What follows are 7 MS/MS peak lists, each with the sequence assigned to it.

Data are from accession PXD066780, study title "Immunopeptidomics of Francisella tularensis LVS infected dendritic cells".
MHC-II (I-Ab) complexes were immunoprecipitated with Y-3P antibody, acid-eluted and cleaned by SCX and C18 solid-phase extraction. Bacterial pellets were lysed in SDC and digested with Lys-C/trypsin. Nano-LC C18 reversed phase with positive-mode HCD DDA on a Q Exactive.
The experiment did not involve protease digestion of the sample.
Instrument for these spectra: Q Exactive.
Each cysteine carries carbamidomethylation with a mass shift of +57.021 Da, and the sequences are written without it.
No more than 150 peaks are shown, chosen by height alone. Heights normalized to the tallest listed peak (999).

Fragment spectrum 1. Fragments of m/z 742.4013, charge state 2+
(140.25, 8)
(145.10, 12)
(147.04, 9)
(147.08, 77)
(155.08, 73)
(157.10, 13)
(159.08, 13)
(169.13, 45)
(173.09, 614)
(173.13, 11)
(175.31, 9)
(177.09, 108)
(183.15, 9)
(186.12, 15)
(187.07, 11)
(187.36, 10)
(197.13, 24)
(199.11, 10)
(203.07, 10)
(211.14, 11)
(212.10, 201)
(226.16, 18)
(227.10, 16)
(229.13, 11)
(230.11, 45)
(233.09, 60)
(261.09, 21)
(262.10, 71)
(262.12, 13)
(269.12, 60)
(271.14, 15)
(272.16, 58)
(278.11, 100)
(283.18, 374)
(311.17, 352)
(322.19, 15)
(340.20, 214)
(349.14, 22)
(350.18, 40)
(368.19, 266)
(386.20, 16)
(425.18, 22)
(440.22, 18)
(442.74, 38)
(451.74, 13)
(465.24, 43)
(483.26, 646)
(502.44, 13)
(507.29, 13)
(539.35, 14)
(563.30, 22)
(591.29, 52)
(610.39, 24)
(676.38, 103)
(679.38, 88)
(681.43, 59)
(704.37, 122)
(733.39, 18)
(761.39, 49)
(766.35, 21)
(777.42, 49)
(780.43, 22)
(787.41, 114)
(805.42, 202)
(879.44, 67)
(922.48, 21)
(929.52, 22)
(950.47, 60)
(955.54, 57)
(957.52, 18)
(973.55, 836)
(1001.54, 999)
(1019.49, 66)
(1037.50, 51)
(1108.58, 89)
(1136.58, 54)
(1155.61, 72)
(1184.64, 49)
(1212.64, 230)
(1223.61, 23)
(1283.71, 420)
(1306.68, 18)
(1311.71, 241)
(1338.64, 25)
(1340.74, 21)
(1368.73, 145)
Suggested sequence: ERASFITPVPGGVGP (prob. 0.98)
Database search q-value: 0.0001
Protein match: C-1-tetrahydrofolate synthase, cytoplasmic (Mthfd1, Q922D8)
Residues: 263-277
Annotation:
155.08,y2-H2O
157.10,int GV
159.08,int AS
169.13,int PV-CO
173.09,y2
197.13,int PV
199.11,int TP
212.10,int PGG
269.12,b2-NH3
271.14,int GGVG
272.16,y3
311.17,y4-H2O
368.19,int PGGVG
386.20,y5
442.74,b8-H2O 2+
451.74,b8 2+
483.26,y6
507.29,int PVPGGV
563.30,a5
591.29,b5
676.38,a6
679.38,y8
704.37,b6
733.39,precursor-H2O 2+
777.42,a7
780.43,y9
787.41,b7-H2O
805.42,b7
973.55,a9
1001.54,b9
1155.61,b11
1184.64,a12
1212.64,b12
1283.71,a13
1311.71,b13
1340.74,a14
1368.73,b14

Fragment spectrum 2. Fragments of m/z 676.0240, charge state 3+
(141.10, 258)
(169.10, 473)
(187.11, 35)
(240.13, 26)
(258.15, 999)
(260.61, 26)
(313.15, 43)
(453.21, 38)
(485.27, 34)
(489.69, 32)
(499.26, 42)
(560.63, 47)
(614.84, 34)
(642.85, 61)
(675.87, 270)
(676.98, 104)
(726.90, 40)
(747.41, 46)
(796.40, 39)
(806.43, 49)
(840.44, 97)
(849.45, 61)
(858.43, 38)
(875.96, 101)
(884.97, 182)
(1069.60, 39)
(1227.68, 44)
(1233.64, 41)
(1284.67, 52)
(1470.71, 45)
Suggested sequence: GIKADKADKAAASGPASASAPAA (prob. 0.90)
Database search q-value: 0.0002
Protein match: Integral membrane protein 2C (Itm2c, Q91VK4)
Residues: 12-34
Annotation:
141.10,b3-H2O 2+
169.10,int PA
240.13,y3-H2O
258.15,y3
313.15,int ASGP
485.27,b5
642.85,b14 2+
726.90,b16 2+
840.44,b19-H2O 2+
849.45,b19 2+
875.96,b20-H2O 2+
884.97,b20 2+
1069.60,b11
1227.68,b13

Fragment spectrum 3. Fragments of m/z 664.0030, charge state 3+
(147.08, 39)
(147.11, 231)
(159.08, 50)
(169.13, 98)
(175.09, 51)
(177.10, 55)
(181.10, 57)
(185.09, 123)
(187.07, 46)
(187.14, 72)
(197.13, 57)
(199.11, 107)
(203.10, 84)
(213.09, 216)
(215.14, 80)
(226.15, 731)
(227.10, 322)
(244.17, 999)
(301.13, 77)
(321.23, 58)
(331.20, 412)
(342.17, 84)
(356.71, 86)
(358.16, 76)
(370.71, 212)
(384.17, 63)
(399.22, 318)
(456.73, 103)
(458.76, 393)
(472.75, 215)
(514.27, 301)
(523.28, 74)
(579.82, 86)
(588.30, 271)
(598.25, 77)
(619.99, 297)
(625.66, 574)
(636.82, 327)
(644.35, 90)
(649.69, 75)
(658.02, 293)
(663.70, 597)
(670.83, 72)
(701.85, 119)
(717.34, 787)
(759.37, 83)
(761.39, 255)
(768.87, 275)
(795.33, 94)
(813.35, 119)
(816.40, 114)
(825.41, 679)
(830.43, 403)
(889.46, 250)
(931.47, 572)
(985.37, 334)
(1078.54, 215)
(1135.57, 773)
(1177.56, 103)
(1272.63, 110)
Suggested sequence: DPKLTYHGFTLEDAASPK (prob. 0.99)
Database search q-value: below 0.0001
Protein match: TGF-beta receptor type-2 (Tgfbr2, Q62312)
Residues: 103-120
Annotation:
147.11,y1
159.08,int AS
185.09,a2
187.07,int DA
187.14,int LT-CO
197.13,int LT-H2O
213.09,b2
215.14,int LT
226.15,y2-H2O
244.17,y2
301.13,int YH
331.20,y3
358.16,int LED
456.73,b8 2+
588.30,y6
625.66,y17 3+
636.82,y12 2+
701.85,b12 2+
717.34,y7
759.37,b13 2+
768.87,y14 2+
816.40,y15-H2O 2+
825.41,y15 2+
830.43,y8
889.46,y16 2+
931.47,y9
1078.54,y10
1135.57,y11
1272.63,y12

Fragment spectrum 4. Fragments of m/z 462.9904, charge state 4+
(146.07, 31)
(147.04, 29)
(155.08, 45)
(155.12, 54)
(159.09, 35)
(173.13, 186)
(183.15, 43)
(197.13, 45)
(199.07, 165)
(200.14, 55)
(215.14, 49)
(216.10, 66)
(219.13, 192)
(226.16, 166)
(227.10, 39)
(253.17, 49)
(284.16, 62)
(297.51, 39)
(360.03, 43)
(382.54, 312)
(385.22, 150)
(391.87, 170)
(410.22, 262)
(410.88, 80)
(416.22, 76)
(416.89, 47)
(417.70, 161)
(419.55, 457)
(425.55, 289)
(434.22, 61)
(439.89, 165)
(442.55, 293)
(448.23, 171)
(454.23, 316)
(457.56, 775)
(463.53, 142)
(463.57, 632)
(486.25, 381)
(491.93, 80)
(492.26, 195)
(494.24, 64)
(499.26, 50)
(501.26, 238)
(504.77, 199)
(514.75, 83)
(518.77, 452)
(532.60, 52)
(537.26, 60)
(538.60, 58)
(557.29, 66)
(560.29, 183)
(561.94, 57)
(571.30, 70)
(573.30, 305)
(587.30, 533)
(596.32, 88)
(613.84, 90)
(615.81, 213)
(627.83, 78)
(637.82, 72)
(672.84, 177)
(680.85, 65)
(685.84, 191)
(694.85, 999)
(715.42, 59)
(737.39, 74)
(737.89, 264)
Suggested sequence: LRDNYRFAHTNIESL (prob. 0.99)
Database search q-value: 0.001
Protein match: Protein disulfide-isomerase A3 (Pdia3, P27773)
Residues: 178-192
Annotation:
219.13,y2
253.17,b2-NH3
385.22,b3
391.87,b9 3+
425.55,b10 3+
499.26,b4
501.26,b12 3+
518.77,b8 2+
557.29,y5-H2O
587.30,b9 2+
637.82,b10 2+
685.84,b11-H2O 2+
694.85,b11 2+

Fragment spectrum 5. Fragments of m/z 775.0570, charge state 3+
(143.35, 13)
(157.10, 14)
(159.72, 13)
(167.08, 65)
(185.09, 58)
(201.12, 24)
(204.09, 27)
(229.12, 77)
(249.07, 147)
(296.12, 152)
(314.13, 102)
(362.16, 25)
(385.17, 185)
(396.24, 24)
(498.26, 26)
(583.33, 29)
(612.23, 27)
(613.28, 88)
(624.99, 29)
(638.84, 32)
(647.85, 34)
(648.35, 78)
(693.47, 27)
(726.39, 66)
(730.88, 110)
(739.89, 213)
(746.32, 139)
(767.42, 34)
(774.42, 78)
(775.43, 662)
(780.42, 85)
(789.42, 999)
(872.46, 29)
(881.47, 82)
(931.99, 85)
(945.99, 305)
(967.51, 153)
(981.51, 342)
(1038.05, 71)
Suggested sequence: PARAPETRSQVTPSVPSEALDD (prob. 0.90)
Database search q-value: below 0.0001
Annotation:
157.10,int PS-CO
167.08,int PS-H2O
185.09,int PS
201.12,int VT
229.12,int LD
249.07,y2
296.12,int PSE-H2O
314.13,int PSE
362.16,y3
385.17,int PSEA
396.24,b4
498.26,int PSEAL
613.28,int PSEALD
638.84,b12-H2O 2+
647.85,b12 2+
730.88,b14-H2O 2+
739.89,b14 2+
746.32,y7
780.42,b15-H2O 2+
789.42,b15 2+
872.46,b17-H2O 2+
881.47,b17 2+
945.99,b18 2+
981.51,b19 2+
1038.05,b20 2+

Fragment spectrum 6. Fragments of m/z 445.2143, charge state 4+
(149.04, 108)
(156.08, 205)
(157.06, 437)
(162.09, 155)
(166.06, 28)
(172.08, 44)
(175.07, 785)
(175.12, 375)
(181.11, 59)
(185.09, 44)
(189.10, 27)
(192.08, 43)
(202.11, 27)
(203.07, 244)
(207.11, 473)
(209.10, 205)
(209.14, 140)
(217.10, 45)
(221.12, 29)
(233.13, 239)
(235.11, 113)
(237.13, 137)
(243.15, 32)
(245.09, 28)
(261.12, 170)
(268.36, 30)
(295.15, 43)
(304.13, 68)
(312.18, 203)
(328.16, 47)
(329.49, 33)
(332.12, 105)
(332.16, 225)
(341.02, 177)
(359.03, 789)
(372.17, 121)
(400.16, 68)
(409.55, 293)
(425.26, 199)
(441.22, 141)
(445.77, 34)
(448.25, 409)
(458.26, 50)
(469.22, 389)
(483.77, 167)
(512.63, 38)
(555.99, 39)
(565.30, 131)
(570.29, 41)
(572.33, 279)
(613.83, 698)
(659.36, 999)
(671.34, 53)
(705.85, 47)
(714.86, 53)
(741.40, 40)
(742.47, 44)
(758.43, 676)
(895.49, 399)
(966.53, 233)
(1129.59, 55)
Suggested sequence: DSFSDPYAHVSFLHR (prob. 0.99)
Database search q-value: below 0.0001
Protein match: Myoferlin (Myof, Q69ZN7)
Residues: 1144-1158
Annotation:
175.07,a2
175.12,y1
181.11,int AH-CO
203.07,b2
207.11,int SF-CO
209.10,int AH
209.14,int HV-CO
217.10,int SF-H2O
233.13,int PY-CO
235.11,int SF
237.13,int HV
261.12,int PY
295.15,y2-NH3
312.18,y2
332.12,b3-H2O
332.16,int PYA
372.17,int YAH
409.55,y10 3+
425.26,y3
448.25,y7 2+
469.22,int PYAH
483.77,y8 2+
565.30,y9 2+
572.33,y4
613.83,y10 2+
659.36,y5
671.34,y11 2+
705.85,y12-H2O 2+
714.86,y12 2+
741.40,y6-NH3
758.43,y6
895.49,y7
966.53,y8
1129.59,y9

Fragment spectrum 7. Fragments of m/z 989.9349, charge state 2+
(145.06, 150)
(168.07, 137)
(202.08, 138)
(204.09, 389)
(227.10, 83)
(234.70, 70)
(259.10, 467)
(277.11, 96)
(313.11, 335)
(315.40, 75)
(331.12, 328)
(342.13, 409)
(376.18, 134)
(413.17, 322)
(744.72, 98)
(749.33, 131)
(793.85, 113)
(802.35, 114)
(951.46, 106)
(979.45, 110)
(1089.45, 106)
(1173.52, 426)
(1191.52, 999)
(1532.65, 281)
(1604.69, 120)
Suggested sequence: ESNLSYREPDPEDAVGGSG (prob. 0.90)
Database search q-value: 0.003
Protein match: Lymphocyte-specific protein 1 (Lsp1, P19973)
Residues: 135-153
Annotation:
145.06,y2-H2O
202.08,y3-H2O
227.10,int EP
259.10,y4-H2O
277.11,y4
313.11,b3-H2O
331.12,b3
342.13,int EPD
376.18,y5
413.17,int PEDA
802.35,b14 2+
951.46,a8
979.45,b8
1173.52,b10-H2O
1191.52,b10
1532.65,b13